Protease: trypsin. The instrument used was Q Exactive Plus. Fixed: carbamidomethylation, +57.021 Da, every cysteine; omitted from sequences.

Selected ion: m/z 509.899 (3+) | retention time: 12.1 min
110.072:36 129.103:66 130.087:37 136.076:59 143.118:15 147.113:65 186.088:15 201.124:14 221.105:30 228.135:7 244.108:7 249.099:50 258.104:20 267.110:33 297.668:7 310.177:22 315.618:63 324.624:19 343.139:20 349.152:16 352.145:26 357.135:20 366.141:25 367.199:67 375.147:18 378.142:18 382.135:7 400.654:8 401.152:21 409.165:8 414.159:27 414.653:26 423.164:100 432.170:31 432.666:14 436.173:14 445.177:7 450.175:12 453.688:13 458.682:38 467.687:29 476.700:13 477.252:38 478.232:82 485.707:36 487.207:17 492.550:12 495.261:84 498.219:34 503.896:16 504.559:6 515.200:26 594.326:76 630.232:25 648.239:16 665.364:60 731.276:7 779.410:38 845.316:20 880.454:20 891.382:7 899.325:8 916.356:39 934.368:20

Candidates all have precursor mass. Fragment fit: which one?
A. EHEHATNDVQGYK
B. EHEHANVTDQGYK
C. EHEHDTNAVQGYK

C fits best. b and y ions that find a matching peak: 9 for A, 5 for B and 16 for C.

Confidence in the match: 99%
Fragment annotation:
  110.072 imm(H)
  129.103 y1-H2O
  130.087 y1-NH3
  136.076 imm(Y)
  147.113 y1
  186.088 internal NA
  228.135 internal VQ
  249.099 b2-H2O
  258.104 b4-H2O^2
  267.110 b2
  297.668 y5^2
  310.177 y2
  315.618 b5-H2O^2
  324.624 b5^2
  349.152 internal QGY
  366.141 b6-H2O^2
  367.199 y3
  375.147 b6^2
  378.142 b3-H2O
  382.135 internal EHD
  423.164 b7-H2O^2
  432.170 b7^2
  458.682 b8-H2O^2
  467.687 b8^2
  478.232 y4-NH3
  495.261 y4
  503.896 parent-H2O^3
  515.200 b4-H2O
  594.326 y5
  630.232 b5-H2O
  648.239 b5
  665.364 y6
  731.276 b6-H2O
  779.410 y7
  845.316 b7-H2O
  880.454 y8
  916.356 b8-H2O
  934.368 b8